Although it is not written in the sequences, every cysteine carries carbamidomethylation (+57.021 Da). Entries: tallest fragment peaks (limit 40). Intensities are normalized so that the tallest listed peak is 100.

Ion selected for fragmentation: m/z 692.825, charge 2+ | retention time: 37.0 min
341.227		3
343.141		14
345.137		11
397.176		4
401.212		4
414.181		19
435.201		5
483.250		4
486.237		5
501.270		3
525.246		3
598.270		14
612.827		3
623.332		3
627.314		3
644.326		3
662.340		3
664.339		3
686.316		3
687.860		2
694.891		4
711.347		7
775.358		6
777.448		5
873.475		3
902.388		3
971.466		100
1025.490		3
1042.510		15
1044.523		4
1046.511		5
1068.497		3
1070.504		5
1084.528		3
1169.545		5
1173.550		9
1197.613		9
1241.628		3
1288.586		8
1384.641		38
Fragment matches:
m/z 435.201: y3 +MER
m/z 598.270: y4 +Y
m/z 711.347: y5 +I
m/z 971.466: y7 +PY
m/z 486.237: y7++
m/z 1042.510: y8 +A
m/z 1173.550: y9 +M
m/z 343.141: b3 +PNM
m/z 414.181: b4 +A
m/z 1025.490: y8-NH3
m/z 1384.641: precursor
Best match: PNMAPYIYMER
Certainty: 99%
PTMs: none; Share of listed intensity explained: 66%; Cleavages seen: 6 of 10; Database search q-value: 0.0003; Source protein: Small ribosomal subunit protein uS2 (rpsB, A5FJG9); Organism: Flavobacterium johnsoniae; Peptide ends: one end was not made by the enzyme; Residues the ladder does not order: P1-N2, P5-Y6, M9-R11

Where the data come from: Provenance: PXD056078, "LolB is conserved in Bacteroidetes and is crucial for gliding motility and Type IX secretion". The sample is from Flavobacterium johnsoniae. Outer membrane fractions of Flavobacterium johnsoniae wild type and lolA1 or lolB1 deletion strains grown in rich CYE medium were compared by label-free proteomics. The aim was to see which outer membrane proteins and lipoproteins, especially gliding and Type IX secretion components, depend on LolA1 and LolB1. Cleavage enzyme: trypsin. The mass spectrometer used for acquisition was timsTOF Pro.